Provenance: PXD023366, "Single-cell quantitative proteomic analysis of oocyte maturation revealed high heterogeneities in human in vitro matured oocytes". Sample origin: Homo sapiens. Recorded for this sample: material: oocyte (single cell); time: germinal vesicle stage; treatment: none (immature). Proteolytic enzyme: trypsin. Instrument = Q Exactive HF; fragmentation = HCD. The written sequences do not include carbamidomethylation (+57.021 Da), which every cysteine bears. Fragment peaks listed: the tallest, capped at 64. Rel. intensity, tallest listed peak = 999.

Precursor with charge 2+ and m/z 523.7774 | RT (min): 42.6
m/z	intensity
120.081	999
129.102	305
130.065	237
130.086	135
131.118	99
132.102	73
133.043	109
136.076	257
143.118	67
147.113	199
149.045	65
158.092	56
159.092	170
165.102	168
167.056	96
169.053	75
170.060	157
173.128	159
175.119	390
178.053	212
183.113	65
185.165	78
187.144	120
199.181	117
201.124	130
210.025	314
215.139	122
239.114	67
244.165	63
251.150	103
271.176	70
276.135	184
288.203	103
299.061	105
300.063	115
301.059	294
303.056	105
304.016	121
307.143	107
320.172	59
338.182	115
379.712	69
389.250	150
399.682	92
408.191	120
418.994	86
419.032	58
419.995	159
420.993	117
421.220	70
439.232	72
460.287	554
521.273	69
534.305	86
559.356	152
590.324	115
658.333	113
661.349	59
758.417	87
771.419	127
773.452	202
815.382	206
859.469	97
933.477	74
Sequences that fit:
- FQLHLTCK | 95%
Elemental formula: C47H75N13O12S
Monoisotopic mass: 1045.5379 Da
Bonds covered: 6 of 7
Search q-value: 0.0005
Protein match: Phosphatidylinositol-3,5-bisphosphate 3-phosphatase MTMR3 (MTMR3, Q13615)
Measured neutral mass: 1045.540 Da
Specificity: one end was not made by the enzyme
Order taken from the database: F1-Q2
Ions assigned:
| m/z | ion |
|---|---|
| 120.081 | imm. F |
| 129.102 | y1-H2O |
| 130.086 | y1-NH3 |
| 133.043 | imm. C(cam) |
| 147.113 | y1 |
| 276.135 | b2 |
| 307.143 | y2 |
| 408.191 | y3 |
| 521.273 | y4 |
| 658.333 | y5 |
| 771.419 | y6 |